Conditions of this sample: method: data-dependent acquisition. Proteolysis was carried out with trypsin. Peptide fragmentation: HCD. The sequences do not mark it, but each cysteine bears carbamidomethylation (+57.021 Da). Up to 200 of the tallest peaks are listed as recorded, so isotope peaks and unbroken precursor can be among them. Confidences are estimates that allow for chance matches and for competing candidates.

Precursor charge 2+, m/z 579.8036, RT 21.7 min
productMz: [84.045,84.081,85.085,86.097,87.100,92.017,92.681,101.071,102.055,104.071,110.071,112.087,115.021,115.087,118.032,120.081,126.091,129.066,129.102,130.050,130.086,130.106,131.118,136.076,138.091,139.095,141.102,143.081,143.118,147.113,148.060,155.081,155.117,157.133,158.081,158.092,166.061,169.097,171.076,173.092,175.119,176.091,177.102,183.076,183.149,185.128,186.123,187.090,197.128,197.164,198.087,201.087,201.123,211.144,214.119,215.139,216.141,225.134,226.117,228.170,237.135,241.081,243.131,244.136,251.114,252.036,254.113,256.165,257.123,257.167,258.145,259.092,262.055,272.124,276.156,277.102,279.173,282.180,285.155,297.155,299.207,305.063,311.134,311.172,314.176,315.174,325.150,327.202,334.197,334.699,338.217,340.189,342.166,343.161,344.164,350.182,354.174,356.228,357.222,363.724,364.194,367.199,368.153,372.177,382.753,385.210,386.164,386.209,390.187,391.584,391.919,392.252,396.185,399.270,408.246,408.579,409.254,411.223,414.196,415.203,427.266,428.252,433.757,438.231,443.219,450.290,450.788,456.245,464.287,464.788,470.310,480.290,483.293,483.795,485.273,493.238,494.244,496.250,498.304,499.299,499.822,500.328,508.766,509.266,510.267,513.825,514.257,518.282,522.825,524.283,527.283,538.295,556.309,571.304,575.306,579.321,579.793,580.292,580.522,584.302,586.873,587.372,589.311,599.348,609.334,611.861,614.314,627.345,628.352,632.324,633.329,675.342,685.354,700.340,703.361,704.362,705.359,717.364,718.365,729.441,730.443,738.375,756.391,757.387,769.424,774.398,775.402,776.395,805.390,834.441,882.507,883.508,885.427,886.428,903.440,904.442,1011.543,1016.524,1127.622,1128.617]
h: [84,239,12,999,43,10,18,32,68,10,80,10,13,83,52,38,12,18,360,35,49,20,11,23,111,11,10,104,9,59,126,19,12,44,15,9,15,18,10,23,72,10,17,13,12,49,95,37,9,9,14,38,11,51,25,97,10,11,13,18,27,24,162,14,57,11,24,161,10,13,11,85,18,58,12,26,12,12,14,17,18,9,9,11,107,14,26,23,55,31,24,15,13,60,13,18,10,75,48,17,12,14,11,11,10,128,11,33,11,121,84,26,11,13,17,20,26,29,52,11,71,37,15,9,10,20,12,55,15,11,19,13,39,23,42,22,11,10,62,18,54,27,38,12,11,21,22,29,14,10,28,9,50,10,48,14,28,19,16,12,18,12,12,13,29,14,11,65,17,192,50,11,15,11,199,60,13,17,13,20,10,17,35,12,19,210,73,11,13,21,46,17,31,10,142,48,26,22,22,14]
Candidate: AAIEAAGGKIEE
Reliability: very high
Modifications: none
Neutral mass: 1157.593 Da
Peak labels: 86.097 imm L/I, 84.081 imm K-NH3, 774.398 y8, 703.361 y7, 632.324 y6, 256.165 b3, 903.440 y9, 385.210 b4, 148.060 y1, 143.081 b2, 186.123 internal GK, 259.092 y2-H2O, 84.045 imm E-H2O, 115.087 a2, 356.228 internal GGKI, 775.402 y8 isotope, 102.055 imm E, 704.362 y7 isotope, 272.124 internal EAA, 456.245 b5, 556.309 a7, 633.329 y6 isotope, 185.128 internal AI, 904.442 y9 isotope, 575.306 y5, 882.507 b10, 157.133 internal AI-CO, 87.100 imm L/I isotope, 508.766 y10^2, 201.087 internal EA, 428.252 a5, 756.391 y8-H2O, 130.050 y1-H2O, 101.071 internal AG-CO, 885.427 y9-H2O, 518.282 y4, 527.283 b6, 1011.543 b11, 277.102 y2, 254.113 internal EAA-H2O, 173.092 internal EA-CO, 1016.524 y10, 769.424 b9, 299.207 internal GKI, 228.170 a3, 129.066 internal AG, 883.508 b10 isotope, 685.354 y7-H2O, 367.199 b4-H2O, 183.076 internal EA-H2O, 257.167 b3 isotope, 509.266 y10^2 isotope, 85.085 imm K-NH3 isotope, 584.302 b7, 614.314 y6-H2O, 372.177 y3-H2O, 390.187 y3, 443.219 y9-H2O^2, 257.123 internal AAGG, 886.428 y9-H2O isotope, 438.231 b5-H2O